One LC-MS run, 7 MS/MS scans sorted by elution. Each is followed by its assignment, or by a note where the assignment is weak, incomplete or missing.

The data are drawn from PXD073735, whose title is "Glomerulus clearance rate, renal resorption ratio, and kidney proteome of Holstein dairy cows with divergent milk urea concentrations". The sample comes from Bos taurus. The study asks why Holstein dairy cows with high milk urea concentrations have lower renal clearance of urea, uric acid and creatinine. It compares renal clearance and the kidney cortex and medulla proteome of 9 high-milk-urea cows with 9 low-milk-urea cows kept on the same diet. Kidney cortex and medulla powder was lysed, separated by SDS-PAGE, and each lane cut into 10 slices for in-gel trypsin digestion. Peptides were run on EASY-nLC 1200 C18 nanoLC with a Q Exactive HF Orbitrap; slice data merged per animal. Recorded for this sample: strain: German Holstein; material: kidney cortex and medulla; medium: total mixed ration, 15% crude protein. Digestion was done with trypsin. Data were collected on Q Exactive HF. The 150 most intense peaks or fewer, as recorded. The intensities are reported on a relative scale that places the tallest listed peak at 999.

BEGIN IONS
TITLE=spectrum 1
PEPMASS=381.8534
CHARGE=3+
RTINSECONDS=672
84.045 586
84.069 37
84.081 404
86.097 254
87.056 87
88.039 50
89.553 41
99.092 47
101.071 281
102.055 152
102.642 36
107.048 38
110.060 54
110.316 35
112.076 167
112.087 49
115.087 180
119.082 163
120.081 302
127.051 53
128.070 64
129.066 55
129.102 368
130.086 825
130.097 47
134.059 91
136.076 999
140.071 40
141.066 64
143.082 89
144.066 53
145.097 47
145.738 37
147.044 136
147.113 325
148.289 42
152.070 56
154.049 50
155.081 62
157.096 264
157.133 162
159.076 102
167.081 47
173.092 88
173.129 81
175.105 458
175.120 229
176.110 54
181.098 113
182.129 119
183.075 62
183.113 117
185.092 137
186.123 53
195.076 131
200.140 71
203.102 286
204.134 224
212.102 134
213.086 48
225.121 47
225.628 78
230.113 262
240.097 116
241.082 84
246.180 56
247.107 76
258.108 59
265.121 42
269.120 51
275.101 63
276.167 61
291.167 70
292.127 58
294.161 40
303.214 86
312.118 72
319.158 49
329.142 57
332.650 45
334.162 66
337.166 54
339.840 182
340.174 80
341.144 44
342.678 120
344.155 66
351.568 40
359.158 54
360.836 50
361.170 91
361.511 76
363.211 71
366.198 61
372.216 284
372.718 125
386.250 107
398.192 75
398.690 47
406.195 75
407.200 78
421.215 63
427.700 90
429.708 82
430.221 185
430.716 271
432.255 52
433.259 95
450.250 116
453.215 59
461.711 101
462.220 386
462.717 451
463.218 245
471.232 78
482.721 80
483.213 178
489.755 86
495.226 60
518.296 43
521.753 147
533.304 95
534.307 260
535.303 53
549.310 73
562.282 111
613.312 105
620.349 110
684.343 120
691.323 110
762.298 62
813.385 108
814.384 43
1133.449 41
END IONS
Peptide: TTQEAFM(diox)KR (very likely, 90%)
Chemical formula: C47H78N14O17S; Explained intensity: 31%; Protein's organism: Bos taurus; Observed mass: 1142.538 Da; Order not fixed by the main ion series: F6-M7
Matched peaks: Imm-E-18 = 84.045; Imm-K-17 = 84.081; Imm-Q = 101.071; Imm-E = 102.055; Imm-R-17 = 112.087; Imm-F = 120.081; a(2) = 175.105; y(1) = 175.120; a(2) iso1 = 176.110; b(2)-18 = 185.092; b(2) = 203.102; y(2) = 303.214; internal QEA = 329.142; y(5)-17^2+ = 334.162; internal TQE-18 = 341.144; y(5)^2+ = 342.678; internal TQE = 359.158; y(6)-18^2+ = 398.192; y(6)^2+ = 407.200; y(7)-18^2+ = 462.220; y(7)-17^2+ = 462.717; y(7)-17^2+ iso1 = 463.218; y(7)^2+ = 471.232; y(8)^2+ = 521.753; y(4) = 613.312; y(5) = 684.343; y(6) = 813.385; y(6) iso1 = 814.384

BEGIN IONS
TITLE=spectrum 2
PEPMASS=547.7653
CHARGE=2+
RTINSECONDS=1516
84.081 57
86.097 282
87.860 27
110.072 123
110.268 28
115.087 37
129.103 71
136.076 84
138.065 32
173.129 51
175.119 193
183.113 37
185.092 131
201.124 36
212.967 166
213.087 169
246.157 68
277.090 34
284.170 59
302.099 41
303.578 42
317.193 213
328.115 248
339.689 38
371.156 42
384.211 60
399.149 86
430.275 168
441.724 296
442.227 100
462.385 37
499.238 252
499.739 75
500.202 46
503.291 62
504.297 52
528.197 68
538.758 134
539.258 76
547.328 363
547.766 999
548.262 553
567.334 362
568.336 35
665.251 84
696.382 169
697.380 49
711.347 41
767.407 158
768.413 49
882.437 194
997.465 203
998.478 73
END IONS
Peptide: PDDAEHLAAR (near certain, 99%)
Chemical formula: C45H71N15O17; Explained intensity: 81%; Protein's organism: Bos taurus; Observed mass: 1093.516 Da; Order not fixed by the main ion series: none
Matched peaks: Imm-L/I = 86.097; Imm-H = 110.072; y(1) = 175.119; a(2) = 185.092; b(2) = 213.087; y(2) = 246.157; y(5)^2+ = 284.170; internal DDA = 302.099; y(3) = 317.193; b(3) = 328.115; y(6)-18^2+ = 339.689; a(4) = 371.156; y(7)^2+ = 384.211; b(4) = 399.149; y(4) = 430.275; y(8)^2+ = 441.724; y(8)^2+ iso1 = 442.227; y(9)^2+ = 499.238; y(9)^2+ iso1 = 499.739; a(5) = 500.202; b(5) = 528.197; p-18^2+ = 538.758; p-18^2+ iso1 = 539.258; p^2+ = 547.766; p^2+ iso1 = 548.262; y(5) = 567.334; y(5) iso1 = 568.336; b(6) = 665.251; y(6) = 696.382; y(6) iso1 = 697.380; y(7) = 767.407; y(7) iso1 = 768.413; y(8) = 882.437; y(9) = 997.465

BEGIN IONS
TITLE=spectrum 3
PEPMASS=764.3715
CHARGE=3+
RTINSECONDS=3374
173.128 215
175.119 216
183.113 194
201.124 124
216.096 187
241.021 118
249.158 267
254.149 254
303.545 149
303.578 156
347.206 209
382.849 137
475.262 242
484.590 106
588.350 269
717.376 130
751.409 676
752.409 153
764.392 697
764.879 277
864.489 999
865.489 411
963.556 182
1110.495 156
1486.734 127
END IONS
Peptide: VTASC(pam)TYEGENTVLYLQTAR via the M+1 peak (very likely, 85%)
Chemical formula: C98H156N26O35S; Explained intensity: 65%; Protein's organism: Bos taurus; Observed mass: 2290.093 Da (M+1 peak); Order not fixed by the main ion series: V1-T2, A3-T12, T18-A19
Matched peaks: a(2) = 173.128; y(1) = 175.119; b(2)-18 = 183.113; b(2) = 201.124; internal NT = 216.096; b(3)-18 = 254.149; y(3) = 347.206; y(4) = 475.262; y(5) = 588.350; y(6) = 751.409; y(6) iso1 = 752.409; y(7) = 864.489; y(7) iso1 = 865.489; y(8) = 963.556

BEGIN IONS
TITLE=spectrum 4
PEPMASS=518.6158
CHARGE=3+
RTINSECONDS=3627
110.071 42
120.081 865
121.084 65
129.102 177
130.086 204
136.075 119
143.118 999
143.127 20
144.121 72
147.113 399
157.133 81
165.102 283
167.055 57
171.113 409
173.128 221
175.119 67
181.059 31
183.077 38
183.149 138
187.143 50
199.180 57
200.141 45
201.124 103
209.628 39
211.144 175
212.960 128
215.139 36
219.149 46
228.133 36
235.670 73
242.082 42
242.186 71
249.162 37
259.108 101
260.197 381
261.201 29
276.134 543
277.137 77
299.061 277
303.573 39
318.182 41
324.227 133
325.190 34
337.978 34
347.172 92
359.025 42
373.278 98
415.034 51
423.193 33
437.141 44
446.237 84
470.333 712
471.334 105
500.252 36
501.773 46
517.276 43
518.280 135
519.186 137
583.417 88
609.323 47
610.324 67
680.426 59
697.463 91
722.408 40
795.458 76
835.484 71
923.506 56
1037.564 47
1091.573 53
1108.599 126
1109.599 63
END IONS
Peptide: AVFQANQDN(-nh3)LPILK (long shot, 35%); alternatively AVFQAN(-nh3)QDNLPILK (long shot, 25%); alternatively AVFQANQ(-nh3)DNLPILK (long shot, 10%)
The doubt is over which residue is modified.
Observed mass: 1552.826 Da
Matched peaks under the best match: Imm-F = 120.081; Imm-F iso1 = 121.084; y(1)-18 = 129.102; y(1)-17 = 130.086; a(2) = 143.118; a(2) iso1 = 144.121; y(1) = 147.113; b(2) = 171.113; internal LP-28 = 183.149; y(3)^2+ = 187.143; internal LP = 211.144; y(4)^2+ = 235.670; y(2)-18 = 242.186; y(2) = 260.197; y(2) iso1 = 261.201; internal FQ = 276.134; internal FQ iso1 = 277.137; b(3) = 318.182; internal LPI = 324.227; internal FQA = 347.172; y(3) = 373.278; b(4) = 446.237; y(4) = 470.333; y(4) iso1 = 471.334; b(5)-17 = 500.252; y(5) = 583.417; y(11)-17^2+ = 610.324; y(6) = 680.426; y(7) = 795.458; y(9) = 1037.564; y(10)-17 = 1091.573; y(10) = 1108.599; y(10) iso1 = 1109.599

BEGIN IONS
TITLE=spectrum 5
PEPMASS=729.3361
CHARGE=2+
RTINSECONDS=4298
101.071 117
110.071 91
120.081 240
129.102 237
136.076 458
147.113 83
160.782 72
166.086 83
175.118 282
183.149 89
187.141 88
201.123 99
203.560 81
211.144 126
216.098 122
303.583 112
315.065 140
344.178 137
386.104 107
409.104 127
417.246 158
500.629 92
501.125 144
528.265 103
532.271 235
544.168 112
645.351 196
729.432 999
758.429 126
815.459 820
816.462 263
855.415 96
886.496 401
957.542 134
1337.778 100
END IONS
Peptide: YC(triox)ADAAGLLDLER (very likely, 90%)
Chemical formula: C60H96N16O24S; Explained intensity: 54%; Observed mass: 1456.658 Da; Order not fixed by the main ion series: Y1-C2, L11-E12
Matched peaks: Imm-Y = 136.076; y(1) = 175.118; b(2) = 315.065; b(3) = 386.104; internal C(triox)ADA = 409.104; y(3) = 417.246; b(4) = 501.125; y(10)-17^2+ = 528.265; y(4) = 532.271; y(5) = 645.351; y(6) = 758.429; y(7) = 815.459; y(7) iso1 = 816.462; y(8) = 886.496; y(9) = 957.542

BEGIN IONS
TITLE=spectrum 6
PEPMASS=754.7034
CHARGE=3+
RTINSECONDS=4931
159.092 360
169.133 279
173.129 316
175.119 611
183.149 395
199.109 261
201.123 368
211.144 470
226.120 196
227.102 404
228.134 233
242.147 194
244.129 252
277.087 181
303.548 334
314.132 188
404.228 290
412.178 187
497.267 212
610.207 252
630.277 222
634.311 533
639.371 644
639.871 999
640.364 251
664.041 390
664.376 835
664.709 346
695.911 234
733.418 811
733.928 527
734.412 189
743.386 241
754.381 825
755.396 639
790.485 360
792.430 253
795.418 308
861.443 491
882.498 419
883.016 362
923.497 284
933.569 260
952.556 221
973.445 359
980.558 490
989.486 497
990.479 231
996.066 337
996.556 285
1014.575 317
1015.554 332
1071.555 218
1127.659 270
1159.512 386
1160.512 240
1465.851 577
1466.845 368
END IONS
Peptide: DTYHLLDDWIQQVETTQR via the M+1 peak (near certain, 99%)
Chemical formula: C99H149N27O34; Explained intensity: 20%; Protein's organism: Bos taurus; Observed mass: 2261.088 Da (M+1 peak); Order not fixed by the main ion series: D1-L5, Q12-V13, E14-T15, T16-Q17
Matched peaks: Imm-W = 159.092; y(1) = 175.119; y(3) = 404.228; b(5) = 630.277; y(5) = 634.311; b(6) = 743.386; y(7) = 861.443; b(8) = 973.445; y(8) = 989.486; b(9) = 1159.512; b(9) iso1 = 1160.512

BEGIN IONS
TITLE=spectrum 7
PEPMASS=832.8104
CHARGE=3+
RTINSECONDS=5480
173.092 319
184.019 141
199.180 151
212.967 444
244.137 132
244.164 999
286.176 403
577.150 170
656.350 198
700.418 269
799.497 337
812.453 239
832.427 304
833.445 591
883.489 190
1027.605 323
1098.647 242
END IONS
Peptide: TALLDAAGVASLLTTAEVVVTE(me)IPK (long shot, 35%)
Observed mass: 2495.409 Da
Matched peaks: b(2) = 173.092; y(2) = 244.164; b(3) = 286.176; b(7) = 656.350; y(6) = 700.418; y(7) = 799.497; b(9) = 812.453; b(10) = 883.489; y(9) = 1027.605; y(10) = 1098.647